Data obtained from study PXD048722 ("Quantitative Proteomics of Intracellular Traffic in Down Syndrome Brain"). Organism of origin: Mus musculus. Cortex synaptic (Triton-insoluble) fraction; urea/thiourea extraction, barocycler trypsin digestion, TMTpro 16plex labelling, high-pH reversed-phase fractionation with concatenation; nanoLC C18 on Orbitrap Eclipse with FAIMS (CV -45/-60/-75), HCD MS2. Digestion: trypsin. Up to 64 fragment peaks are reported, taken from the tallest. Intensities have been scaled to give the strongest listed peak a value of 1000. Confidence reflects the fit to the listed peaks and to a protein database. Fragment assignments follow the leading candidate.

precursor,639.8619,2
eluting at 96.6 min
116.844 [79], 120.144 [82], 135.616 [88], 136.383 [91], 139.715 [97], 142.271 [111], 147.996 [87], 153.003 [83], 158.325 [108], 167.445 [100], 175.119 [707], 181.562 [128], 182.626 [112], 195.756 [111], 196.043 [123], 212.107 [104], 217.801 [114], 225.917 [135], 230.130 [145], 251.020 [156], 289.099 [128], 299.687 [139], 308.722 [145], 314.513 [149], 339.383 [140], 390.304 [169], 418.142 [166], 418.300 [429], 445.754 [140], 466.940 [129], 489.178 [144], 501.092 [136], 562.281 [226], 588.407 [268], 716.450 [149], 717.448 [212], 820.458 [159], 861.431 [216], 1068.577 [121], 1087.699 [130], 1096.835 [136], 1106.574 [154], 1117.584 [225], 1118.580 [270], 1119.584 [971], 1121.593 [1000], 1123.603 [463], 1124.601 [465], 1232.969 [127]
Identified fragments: 175.119 y1, 289.099 int. CNA, 390.304 a1, 418.142 int. AECN, 418.300 b1, 562.281 y5, 588.407 b3, 717.448 b4, 820.458 b5, 861.431 y8
First choice: (+304.21)-IVAECNAVR
Estimated confidence: 0.95
Other candidates: none
Chemical formula: C48[13C]7H96N14[15N]2O16S | Calculated mass: 1277.7086 Da | Bonds covered: 5 of 8